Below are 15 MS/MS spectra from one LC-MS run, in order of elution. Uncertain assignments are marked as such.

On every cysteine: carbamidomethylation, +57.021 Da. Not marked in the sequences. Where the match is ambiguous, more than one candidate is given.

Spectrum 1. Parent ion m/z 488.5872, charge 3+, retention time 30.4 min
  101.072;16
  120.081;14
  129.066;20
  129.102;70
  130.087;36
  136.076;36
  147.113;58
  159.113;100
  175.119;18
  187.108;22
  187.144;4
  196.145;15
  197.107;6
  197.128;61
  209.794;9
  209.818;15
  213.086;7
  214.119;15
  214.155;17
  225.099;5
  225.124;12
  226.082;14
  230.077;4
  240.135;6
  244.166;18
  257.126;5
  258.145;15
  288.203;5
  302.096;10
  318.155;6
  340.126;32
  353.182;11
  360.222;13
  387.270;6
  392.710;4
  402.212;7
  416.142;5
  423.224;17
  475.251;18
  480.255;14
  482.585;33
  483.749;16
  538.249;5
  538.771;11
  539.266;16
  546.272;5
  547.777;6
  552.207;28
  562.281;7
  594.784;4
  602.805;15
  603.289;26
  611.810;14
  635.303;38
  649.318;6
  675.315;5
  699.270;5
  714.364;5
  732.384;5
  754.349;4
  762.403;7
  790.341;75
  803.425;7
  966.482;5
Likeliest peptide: QIQQYAEKN[+0.9840]NVK
Estimated confidence: 0.95
Not ruled out: none in contention
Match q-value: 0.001 | Protein: ATP-dependent zinc metalloprotease FtsH (ftsH, A0A3S6QMJ7) | Protein's organism: Liquorilactobacillus hordei
Labelled peaks:
- 147.113: y1
- 360.222: y3
- 475.251: y4
- 732.384: y6
- 803.425: y7
- 402.212: y7^2
- 966.482: y8
- 483.749: y8^2
- 547.777: y9^2
- 611.810: y10^2
- 129.102: y1-H2O
- 130.087: y1-NH3
- 538.771: y9-H2O^2
- 539.266: y9-NH3^2
- 602.805: y10-H2O^2
- 603.289: y10-NH3^2
- 225.124: b2-NH3
- 353.182: b3-NH3
- 480.255: b4-H2O
- 714.364: b6-H2O
- 101.072: a1
- 214.155: a2
- 482.585: precursor-H2O^3
- 136.076: imm. Y

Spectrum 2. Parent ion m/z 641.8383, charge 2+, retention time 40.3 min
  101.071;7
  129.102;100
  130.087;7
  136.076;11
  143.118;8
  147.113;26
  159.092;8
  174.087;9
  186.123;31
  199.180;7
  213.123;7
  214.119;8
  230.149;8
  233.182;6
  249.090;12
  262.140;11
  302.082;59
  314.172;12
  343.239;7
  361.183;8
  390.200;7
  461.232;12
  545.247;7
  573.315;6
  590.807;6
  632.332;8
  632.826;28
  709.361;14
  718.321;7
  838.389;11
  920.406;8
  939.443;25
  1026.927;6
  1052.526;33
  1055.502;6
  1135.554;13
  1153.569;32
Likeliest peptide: KTLTEFTAQDK picked at isotope +1
Estimated confidence: 0.99
Not ruled out: none in contention
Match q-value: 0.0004 | Protein: Uncharacterized protein (BSQ49_05030, A0A3Q8CC04) | Protein's organism: Liquorilactobacillus hordei
Labelled peaks:
- 147.113: y1
- 262.140: y2
- 390.200: y3
- 461.232: y4
- 709.361: y6
- 838.389: y7
- 939.443: y8
- 1052.526: y9
- 1153.569: y10
- 230.149: b2
- 343.239: b3
- 573.315: b5
- 1135.554: b10
- 129.102: y1-H2O
- 130.087: y1-NH3
- 545.247: y5-NH3
- 213.123: b2-NH3
- 632.332: precursor-H2O^2
- 632.826: precursor-NH3^2
- 101.071: imm. Q

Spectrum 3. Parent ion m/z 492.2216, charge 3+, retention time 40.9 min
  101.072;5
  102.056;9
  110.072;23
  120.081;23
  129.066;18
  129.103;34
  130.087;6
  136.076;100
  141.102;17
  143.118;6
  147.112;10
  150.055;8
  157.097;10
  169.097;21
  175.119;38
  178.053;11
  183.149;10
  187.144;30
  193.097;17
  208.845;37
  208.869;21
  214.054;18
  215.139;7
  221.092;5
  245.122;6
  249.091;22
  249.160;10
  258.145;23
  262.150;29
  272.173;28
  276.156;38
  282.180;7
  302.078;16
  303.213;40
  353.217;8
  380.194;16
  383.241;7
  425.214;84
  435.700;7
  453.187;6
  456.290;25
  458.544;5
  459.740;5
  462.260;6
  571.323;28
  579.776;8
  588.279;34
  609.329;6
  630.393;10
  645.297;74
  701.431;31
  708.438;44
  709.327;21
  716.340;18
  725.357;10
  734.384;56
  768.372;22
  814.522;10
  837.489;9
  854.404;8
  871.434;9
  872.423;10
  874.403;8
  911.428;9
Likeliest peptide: NSNHFGTAGYYSR picked at isotope +1
Estimated confidence: 0.99
Not ruled out: none in contention
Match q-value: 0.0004 | Protein: Malate dehydrogenase (BSQ49_10025, A0A3S6QQZ2) | Protein's organism: Liquorilactobacillus hordei
Labelled peaks:
- 175.119: y1
- 262.150: y2
- 425.214: y3
- 588.279: y4
- 645.297: y5
- 716.340: y6
- 874.403: y8
- 579.776: y10^2
- 453.187: b4
- 245.122: y2-NH3
- 110.072: imm. H
- 120.081: imm. F
- 136.076: imm. Y

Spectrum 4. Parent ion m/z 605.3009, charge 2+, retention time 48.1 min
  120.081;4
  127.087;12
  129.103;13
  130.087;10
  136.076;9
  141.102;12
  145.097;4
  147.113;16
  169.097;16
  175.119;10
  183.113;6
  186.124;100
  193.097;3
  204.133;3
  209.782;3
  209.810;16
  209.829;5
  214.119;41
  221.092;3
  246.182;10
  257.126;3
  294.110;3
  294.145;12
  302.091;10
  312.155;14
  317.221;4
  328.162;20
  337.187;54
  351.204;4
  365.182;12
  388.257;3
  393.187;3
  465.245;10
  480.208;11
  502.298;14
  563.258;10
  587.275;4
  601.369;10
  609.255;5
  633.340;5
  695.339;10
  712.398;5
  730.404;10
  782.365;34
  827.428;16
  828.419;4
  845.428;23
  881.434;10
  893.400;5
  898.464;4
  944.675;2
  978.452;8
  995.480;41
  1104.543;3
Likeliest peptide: NVNVSTENFGK picked at isotope +1
Estimated confidence: 0.99
Not ruled out: none in contention
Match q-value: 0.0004 | Protein: Lipase (BSQ49_06325, A0A3S6QXJ9) | Protein's organism: Liquorilactobacillus hordei
Labelled peaks:
- 147.113: y1
- 204.133: y2
- 351.204: y3
- 465.245: y4
- 695.339: y6
- 782.365: y7
- 881.434: y8
- 995.480: y9
- 214.119: b2
- 328.162: b3
- 129.103: y1-H2O
- 130.087: y1-NH3
- 978.452: y9-NH3
- 186.124: a2
- 120.081: imm. F

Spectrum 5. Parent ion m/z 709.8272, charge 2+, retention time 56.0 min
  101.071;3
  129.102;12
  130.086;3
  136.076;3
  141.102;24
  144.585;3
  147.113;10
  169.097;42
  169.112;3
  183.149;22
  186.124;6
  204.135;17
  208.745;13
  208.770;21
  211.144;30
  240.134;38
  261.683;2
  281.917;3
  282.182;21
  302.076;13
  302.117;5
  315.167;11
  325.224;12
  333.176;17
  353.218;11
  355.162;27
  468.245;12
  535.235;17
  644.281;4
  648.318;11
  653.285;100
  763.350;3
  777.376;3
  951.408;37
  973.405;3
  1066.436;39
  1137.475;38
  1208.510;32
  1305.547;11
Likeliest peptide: IPAAN[+0.9840]GMDLSDEGK
Estimated confidence: 0.99
Not ruled out: none in contention
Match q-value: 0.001 | Protein: Formate--tetrahydrofolate ligase (fhs, A0A3S6QUU8) | Protein's organism: Liquorilactobacillus hordei
Labelled peaks:
- 147.113: y1
- 204.135: y2
- 333.176: y3
- 535.235: y5
- 648.318: y6
- 763.350: y7
- 951.408: y9
- 1066.436: y10
- 1137.475: y11
- 1208.510: y12
- 653.285: y13^2
- 211.144: b2
- 282.182: b3
- 353.218: b4
- 468.245: b5
- 129.102: y1-H2O
- 130.086: y1-NH3
- 186.124: y2-H2O
- 315.167: y3-H2O
- 644.281: y13-H2O^2
- 183.149: a2
- 325.224: a4
- 141.102: internal PA-CO
- 169.097: internal PA
- 240.134: internal PAA
- 355.162: internal PAAN[+0.9840]

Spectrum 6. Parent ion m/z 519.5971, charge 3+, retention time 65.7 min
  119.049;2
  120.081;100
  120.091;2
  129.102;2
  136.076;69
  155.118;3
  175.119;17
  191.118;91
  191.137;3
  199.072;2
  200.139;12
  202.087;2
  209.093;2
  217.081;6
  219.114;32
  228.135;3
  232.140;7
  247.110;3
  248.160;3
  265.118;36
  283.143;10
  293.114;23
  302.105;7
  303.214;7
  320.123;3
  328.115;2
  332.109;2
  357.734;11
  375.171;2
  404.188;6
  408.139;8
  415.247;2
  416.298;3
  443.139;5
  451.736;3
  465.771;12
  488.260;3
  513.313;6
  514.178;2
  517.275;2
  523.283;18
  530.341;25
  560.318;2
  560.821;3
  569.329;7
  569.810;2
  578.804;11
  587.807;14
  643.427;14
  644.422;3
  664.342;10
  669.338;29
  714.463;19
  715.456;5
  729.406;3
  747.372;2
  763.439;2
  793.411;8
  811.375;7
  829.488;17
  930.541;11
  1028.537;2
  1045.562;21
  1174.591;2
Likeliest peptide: AFYEDTDALNIKR picked at isotope +1
Estimated confidence: 0.99
Not ruled out: none in contention
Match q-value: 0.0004 | Protein: Cysteine--tRNA ligase (cysS, A0A3S6QMX7) | Protein's organism: Liquorilactobacillus hordei
Labelled peaks:
- 175.119: y1
- 303.214: y2
- 416.298: y3
- 530.341: y4
- 643.427: y5
- 714.463: y6
- 357.734: y6^2
- 829.488: y7
- 415.247: y7^2
- 930.541: y8
- 465.771: y8^2
- 1045.562: y9
- 523.283: y9^2
- 587.807: y10^2
- 669.338: y11^2
- 219.114: b2
- 200.139: y3-NH3^2
- 513.313: y4-NH3
- 1028.537: y9-NH3
- 578.804: y10-H2O^2
- 191.118: a2
- 199.072: internal DT-H2O
- 217.081: internal DT
- 228.135: internal LN
- 265.118: internal YE-CO
- 293.114: internal YE
- 332.109: internal DTD
- 408.139: internal YED
- 120.081: imm. F
- 136.076: imm. Y

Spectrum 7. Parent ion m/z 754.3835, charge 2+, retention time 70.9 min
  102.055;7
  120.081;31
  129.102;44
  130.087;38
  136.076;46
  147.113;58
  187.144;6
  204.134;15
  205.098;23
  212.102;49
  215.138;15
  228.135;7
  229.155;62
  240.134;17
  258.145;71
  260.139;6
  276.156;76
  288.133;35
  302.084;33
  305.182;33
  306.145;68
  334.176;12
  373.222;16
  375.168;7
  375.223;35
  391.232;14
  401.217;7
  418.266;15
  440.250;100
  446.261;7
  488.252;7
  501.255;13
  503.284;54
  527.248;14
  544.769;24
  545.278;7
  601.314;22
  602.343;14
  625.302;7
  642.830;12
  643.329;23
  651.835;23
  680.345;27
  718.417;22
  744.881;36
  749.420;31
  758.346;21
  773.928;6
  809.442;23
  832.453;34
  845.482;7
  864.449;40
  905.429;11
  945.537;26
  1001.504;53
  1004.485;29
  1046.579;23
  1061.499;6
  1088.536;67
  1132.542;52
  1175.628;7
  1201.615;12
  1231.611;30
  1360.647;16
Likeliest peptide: FGTLSHDFVGAVEK picked at isotope +1
Estimated confidence: 0.99
Not ruled out: none in contention
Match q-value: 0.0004 | Protein: DUF2187 domain-containing protein (BSQ49_03525, A0A3Q8CBQ3) | Protein's organism: Liquorilactobacillus hordei
Labelled peaks:
- 147.113: y1
- 276.156: y2
- 375.223: y3
- 446.261: y4
- 503.284: y5
- 602.343: y6
- 749.420: y7
- 864.449: y8
- 1001.504: y9
- 501.255: y9^2
- 1088.536: y10
- 544.769: y10^2
- 1201.615: y11
- 601.314: y11^2
- 651.835: y12^2
- 680.345: y13^2
- 205.098: b2
- 306.145: b3
- 643.329: b6
- 758.346: b7
- 1004.485: b9
- 1061.499: b10
- 1132.542: b11
- 1231.611: b12
- 1360.647: b13
- 129.102: y1-H2O
- 130.087: y1-NH3
- 258.145: y2-H2O
- 642.830: y12-H2O^2
- 288.133: b3-H2O
- 401.217: b4-H2O
- 488.252: b5-H2O
- 625.302: b6-H2O
- 744.881: precursor-H2O^2
- 187.144: internal TL-CO
- 215.138: internal TL
- 228.135: internal VGA
- 102.055: imm. E
- 120.081: imm. F

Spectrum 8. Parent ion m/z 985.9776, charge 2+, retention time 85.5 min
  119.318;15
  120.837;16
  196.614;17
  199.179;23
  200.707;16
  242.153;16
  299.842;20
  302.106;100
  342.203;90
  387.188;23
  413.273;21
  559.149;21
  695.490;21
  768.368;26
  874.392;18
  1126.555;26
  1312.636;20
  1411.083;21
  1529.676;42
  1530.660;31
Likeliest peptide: ILDVGCGEGSTLSYIEEK picked at isotope +1
Estimated confidence: 0.90
Not ruled out: none in contention
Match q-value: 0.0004 | Protein: 23S rRNA methyltransferase (BSQ49_03325, A0A3S6QSP6) | Protein's organism: Liquorilactobacillus hordei
Labelled peaks:
- 768.368: y6
- 1126.555: y10
- 1312.636: y12
- 1529.676: y14
- 342.203: b3
- 387.188: y3-H2O
- 199.179: a2

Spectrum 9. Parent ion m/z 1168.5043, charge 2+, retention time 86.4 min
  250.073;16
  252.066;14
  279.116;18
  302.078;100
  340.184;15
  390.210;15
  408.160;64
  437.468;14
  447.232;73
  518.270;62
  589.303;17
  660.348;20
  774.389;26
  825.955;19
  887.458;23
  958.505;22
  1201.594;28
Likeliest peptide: MFEVCCGSYQDALNAAAGGASR picked at isotope +1
Estimated confidence: 0.99
Not ruled out: none in contention
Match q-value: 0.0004 | Protein: PF03932 family protein CutC (cutC, A0A3S6QS04) | Protein's organism: Liquorilactobacillus hordei
Labelled peaks:
- 390.210: y4
- 447.232: y5
- 518.270: y6
- 589.303: y7
- 660.348: y8
- 774.389: y9
- 887.458: y10
- 958.505: y11
- 1201.594: y13
- 279.116: b2
- 408.160: b3

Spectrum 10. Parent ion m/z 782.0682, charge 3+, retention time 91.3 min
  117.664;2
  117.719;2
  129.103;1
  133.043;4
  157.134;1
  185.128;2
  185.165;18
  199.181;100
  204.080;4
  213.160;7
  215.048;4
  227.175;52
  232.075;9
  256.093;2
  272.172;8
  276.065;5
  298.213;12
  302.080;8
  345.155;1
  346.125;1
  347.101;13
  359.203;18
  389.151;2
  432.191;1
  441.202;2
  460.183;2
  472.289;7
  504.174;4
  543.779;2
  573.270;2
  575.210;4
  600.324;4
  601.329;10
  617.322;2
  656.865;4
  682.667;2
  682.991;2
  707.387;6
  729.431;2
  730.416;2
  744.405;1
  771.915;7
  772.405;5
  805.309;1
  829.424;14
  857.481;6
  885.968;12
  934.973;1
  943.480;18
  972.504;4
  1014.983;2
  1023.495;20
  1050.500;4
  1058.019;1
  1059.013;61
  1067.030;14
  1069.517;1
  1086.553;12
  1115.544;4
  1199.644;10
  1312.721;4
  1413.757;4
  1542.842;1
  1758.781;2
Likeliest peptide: LIACDLDETLLNDQKEISPR picked at isotope +1
Estimated confidence: 0.99
Not ruled out: none in contention
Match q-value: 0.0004 | Protein: HAD family hydrolase (BSQ49_00970, A0A3Q8CC13) | Protein's organism: Liquorilactobacillus hordei
Labelled peaks:
- 272.172: y2
- 359.203: y3
- 472.289: y4
- 601.329: y5
- 729.431: y6
- 857.481: y7
- 972.504: y8
- 1086.553: y9
- 543.779: y9^2
- 1199.644: y10
- 600.324: y10^2
- 1312.721: y11
- 656.865: y11^2
- 1413.757: y12
- 707.387: y12^2
- 771.915: y13^2
- 829.424: y14^2
- 885.968: y15^2
- 943.480: y16^2
- 1023.495: y17^2
- 682.667: y17^3
- 1059.013: y18^2
- 1115.544: y19^2
- 227.175: b2
- 298.213: b3
- 573.270: b5
- 1069.517: y9-NH3
- 934.973: y16-NH3^2
- 1014.983: y17-NH3^2
- 1050.500: y18-NH3^2
- 199.181: a2
- 157.134: internal IA-CO
- 185.128: internal IA
- 204.080: internal AC-CO
- 232.075: internal AC
- 276.065: internal CD
- 346.125: internal DET
- 347.101: internal ACD
- 389.151: internal CDL
- 460.183: internal IACD
- 504.174: internal CDLD
- 133.043: imm. C(cam)

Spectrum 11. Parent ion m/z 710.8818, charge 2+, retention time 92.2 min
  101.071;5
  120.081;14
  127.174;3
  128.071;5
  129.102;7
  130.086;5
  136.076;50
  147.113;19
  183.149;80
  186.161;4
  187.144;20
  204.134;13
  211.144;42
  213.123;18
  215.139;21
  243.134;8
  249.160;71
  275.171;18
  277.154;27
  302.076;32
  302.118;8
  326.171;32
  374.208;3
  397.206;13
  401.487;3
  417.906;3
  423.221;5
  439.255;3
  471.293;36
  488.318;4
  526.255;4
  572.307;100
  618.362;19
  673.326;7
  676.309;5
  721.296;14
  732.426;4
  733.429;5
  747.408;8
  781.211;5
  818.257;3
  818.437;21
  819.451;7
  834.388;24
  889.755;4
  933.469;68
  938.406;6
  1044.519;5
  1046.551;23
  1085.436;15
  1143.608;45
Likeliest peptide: YLPLDAEFPVAGK picked at isotope +1
Estimated confidence: 0.99
Not ruled out: none in contention
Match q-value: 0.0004 | Protein: RNA methyltransferase (BSQ49_07175, A0A3S6QPT3) | Protein's organism: Liquorilactobacillus hordei
Labelled peaks:
- 147.113: y1
- 204.134: y2
- 275.171: y3
- 471.293: y5
- 618.362: y6
- 747.408: y7
- 818.437: y8
- 933.469: y9
- 1046.551: y10
- 1143.608: y11
- 572.307: y11^2
- 277.154: b2
- 374.208: b3
- 129.102: y1-H2O
- 130.086: y1-NH3
- 249.160: a2
- 183.149: internal LP-CO
- 211.144: internal LP
- 326.171: internal PLD
- 397.206: internal PLDA
- 439.255: internal LPLD
- 526.255: internal PLDAE
- 120.081: imm. F
- 136.076: imm. Y

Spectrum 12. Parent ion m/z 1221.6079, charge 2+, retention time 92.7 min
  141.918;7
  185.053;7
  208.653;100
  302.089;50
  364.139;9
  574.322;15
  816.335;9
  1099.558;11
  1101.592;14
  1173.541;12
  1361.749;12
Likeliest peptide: GADSNKDQTYFLSQLAQAQLDK picked at isotope +1
Estimated confidence: 0.60
Not ruled out: none in contention
Labelled peaks:
- 574.322: y5
- 1101.592: y10
- 1361.749: y12
- 1099.558: y19^2
- 816.335: b8

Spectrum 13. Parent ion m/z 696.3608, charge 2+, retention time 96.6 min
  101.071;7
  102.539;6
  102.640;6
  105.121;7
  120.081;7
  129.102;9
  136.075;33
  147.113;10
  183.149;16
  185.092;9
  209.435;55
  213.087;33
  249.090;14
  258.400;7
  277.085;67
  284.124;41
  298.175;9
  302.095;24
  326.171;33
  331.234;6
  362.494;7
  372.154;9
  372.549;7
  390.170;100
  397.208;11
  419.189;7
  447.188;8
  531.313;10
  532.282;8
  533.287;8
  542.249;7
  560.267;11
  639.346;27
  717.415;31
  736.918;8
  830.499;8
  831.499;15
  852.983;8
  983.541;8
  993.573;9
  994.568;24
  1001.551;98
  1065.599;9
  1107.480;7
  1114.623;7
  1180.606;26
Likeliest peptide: M[+15.9949]EIPSLDELISK picked at isotope +1
Estimated confidence: 0.55
Not ruled out: none in contention
Labelled peaks:
- 147.113: y1
- 1001.551: y9
- 277.085: b2
- 390.170: b3
- 129.102: y1-H2O
- 983.541: y9-H2O
- 213.087: b2-CH4SO
- 326.171: b3-CH4SO
- 1180.606: b11-CH4SO
- 249.090: a2
- 298.175: internal IPS
- 542.249: internal PSLDE

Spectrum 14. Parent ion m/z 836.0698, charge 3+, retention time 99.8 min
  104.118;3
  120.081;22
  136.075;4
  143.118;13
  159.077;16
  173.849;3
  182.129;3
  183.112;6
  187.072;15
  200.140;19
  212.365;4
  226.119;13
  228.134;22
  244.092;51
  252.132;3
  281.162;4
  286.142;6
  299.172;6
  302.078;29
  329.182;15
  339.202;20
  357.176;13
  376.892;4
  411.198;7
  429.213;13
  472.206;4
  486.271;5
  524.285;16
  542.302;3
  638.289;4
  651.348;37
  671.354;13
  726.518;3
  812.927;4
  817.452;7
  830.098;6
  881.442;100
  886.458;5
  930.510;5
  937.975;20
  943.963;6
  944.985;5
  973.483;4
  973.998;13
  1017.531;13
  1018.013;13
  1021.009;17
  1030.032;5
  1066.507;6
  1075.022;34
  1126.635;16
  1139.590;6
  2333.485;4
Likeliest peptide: DAGIDFDFIQDNHSLSSQAGVLR picked at isotope +1
Estimated confidence: 0.90
Not ruled out: none in contention
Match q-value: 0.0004 | Protein: dTDP-4-dehydrorhamnose 3,5-epimerase (BSQ49_04015, A0A3S6QT09) | Protein's organism: Liquorilactobacillus hordei
Labelled peaks:
- 817.452: y8
- 812.927: y15^2
- 886.458: y16^2
- 943.963: y17^2
- 1075.022: y19^2
- 187.072: b2
- 244.092: b3
- 357.176: b4
- 472.206: b5
- 1066.507: y19-NH3^2
- 159.077: a2
- 329.182: a4
- 228.134: internal AGV
- 286.142: internal GID
- 120.081: imm. F

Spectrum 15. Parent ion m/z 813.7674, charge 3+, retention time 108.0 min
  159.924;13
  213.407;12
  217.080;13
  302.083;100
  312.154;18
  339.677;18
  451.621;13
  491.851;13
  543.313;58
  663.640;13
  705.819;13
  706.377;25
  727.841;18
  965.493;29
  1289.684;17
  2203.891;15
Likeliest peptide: DTLLGLPLHDVDIATSAYPAEVK picked at isotope +1
Estimated confidence: 0.60
Not ruled out: none in contention
Labelled peaks:
- 543.313: y5
- 706.377: y6
- 965.493: y9
- 217.080: b2
- 1289.684: b12
- 312.154: b3-H2O

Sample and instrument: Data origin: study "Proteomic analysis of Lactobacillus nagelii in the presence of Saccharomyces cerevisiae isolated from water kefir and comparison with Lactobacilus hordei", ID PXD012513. Label-free proteomics of water kefir lactic acid bacteria (Lactobacillus nagelii and Lactobacillus hordei) grown alone or in co-culture with Saccharomyces cerevisiae, to predict metabolic exchange between bacteria and yeast. Cultures were grown in water kefir medium for 10 h in triplicate; this dataset holds a single-culture L. hordei run. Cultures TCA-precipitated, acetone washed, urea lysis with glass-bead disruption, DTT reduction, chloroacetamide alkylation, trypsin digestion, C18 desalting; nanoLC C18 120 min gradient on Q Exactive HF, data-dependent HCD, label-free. Recorded for this sample: organism: Liquorilactobacillus hordei; strain: TMW 1.1822; material: whole culture cells; treatment: none (single culture); time: 10 hour; medium: water kefir medium. Proteins were proteolysed with trypsin. Fragmentation by HCD; spectra measured on Q Exactive HF.